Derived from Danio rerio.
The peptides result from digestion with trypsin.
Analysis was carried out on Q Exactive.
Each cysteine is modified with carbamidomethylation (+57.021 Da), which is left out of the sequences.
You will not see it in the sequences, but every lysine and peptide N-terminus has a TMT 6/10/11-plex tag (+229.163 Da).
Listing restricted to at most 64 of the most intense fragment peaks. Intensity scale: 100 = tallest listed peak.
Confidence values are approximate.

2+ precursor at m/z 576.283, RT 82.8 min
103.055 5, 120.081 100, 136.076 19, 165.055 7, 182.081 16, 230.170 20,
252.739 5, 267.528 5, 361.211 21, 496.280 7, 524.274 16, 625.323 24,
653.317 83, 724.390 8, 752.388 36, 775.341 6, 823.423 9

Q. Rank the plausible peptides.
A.
  MYEVAFY 99%

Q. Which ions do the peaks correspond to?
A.
120.08 → imm. F
136.08 → imm. Y
182.08 → y1
230.17 → tag ion
361.21 → b1
496.28 → a2
524.27 → b2
625.32 → a3
653.32 → b3
724.39 → a4
752.39 → b4
823.42 → b5

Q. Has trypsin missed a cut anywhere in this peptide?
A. No site was missed.

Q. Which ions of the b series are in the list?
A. b1, b2, b3, b4 and b5.